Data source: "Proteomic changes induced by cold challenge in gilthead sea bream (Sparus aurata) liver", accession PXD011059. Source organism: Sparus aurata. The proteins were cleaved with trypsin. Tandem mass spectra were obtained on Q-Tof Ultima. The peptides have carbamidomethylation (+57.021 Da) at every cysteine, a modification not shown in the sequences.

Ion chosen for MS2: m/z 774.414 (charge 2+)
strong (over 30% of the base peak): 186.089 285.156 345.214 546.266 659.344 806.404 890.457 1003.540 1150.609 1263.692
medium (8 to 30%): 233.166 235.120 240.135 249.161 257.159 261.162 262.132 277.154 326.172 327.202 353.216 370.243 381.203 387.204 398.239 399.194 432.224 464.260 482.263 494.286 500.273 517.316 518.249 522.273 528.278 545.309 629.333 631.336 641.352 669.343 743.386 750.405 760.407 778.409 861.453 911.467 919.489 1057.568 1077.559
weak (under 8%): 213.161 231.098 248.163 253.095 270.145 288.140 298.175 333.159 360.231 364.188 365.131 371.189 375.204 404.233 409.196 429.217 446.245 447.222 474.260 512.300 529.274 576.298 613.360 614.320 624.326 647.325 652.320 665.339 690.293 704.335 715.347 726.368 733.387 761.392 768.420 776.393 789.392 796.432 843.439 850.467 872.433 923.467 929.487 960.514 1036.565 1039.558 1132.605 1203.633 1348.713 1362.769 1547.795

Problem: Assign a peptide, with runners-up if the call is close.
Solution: ANVLFIFNFHPTK
Probability: 99%

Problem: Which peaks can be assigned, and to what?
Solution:
y2	248.163
y3	345.214
y5	629.333
y6	743.386
y7	890.457
y8	1003.540
y9	1150.609
y10	1263.692
y11	1362.769
b2	186.089
b3	285.156
b4	398.239
b5	545.309
b10	1203.633
y3-H2O	327.202
y4-H2O	464.260
y6-NH3	726.368
y7-H2O	872.433
y9-H2O	1132.605
b5-NH3	528.278
a3	257.159
a4	370.243
a5	517.316
int VL	213.161
int LF-CO	233.166
int HP	235.120
int LF	261.162
int VLF	360.231
int IFN	375.204
int FIFN	522.273

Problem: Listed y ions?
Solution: y2, y3, y5, y6, y7, y8, y9, y10 and y11.